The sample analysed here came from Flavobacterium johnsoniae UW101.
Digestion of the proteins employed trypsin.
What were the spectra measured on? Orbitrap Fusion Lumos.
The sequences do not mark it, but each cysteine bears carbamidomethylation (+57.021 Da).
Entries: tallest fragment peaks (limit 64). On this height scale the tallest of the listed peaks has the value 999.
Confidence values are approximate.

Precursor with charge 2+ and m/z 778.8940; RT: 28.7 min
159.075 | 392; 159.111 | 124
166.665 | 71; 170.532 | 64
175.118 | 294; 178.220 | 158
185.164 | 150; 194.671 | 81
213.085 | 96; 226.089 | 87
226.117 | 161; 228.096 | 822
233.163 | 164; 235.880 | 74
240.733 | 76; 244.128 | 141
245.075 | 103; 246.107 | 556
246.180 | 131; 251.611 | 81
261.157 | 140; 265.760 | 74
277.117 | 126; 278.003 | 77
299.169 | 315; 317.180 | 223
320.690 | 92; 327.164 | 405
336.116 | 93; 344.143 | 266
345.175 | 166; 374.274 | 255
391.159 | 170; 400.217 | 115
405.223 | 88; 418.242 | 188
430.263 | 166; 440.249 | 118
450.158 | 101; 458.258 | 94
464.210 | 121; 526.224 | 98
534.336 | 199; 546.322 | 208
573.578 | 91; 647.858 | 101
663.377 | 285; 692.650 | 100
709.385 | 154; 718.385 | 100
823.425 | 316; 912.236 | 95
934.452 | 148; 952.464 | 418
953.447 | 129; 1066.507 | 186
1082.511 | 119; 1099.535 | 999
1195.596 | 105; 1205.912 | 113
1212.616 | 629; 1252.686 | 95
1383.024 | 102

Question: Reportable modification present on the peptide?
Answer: No.

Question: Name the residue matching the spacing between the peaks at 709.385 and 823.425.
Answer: A gap of 114.040 fits asparagine (N), residue mass 114.043.

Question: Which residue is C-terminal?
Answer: Lysine, K.

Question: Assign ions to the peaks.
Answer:
y2: 246.180
y3: 374.274
y5: 546.322
y6: 709.385
y7: 823.425
y8: 952.464
y9: 1099.535
y10: 1212.616
b2: 159.075
b3: 246.107
b4: 345.175
b5: 458.258
y8-H2O: 934.452
y9-NH3: 1082.511
y10-NH3: 1195.596
b3-H2O: 228.096
b4-H2O: 327.164
b5-H2O: 440.249
a4: 317.180
a5: 430.263
int. LF-CO: 233.163
int. DK: 244.128
int. LF: 261.157
int. FE: 277.117
int. YGD: 336.116
int. FEN: 391.159
int. GDKV: 400.217
int. NYGD: 450.158
int. YGDK: 464.210

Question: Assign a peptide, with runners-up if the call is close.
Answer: TGSVLFENYGDKVK, very strong

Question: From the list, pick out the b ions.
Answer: b2, b3, b4 and b5.

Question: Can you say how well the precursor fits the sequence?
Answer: The calculated m/z equals 778.9014; accordingly, the error equals -9.5 ppm.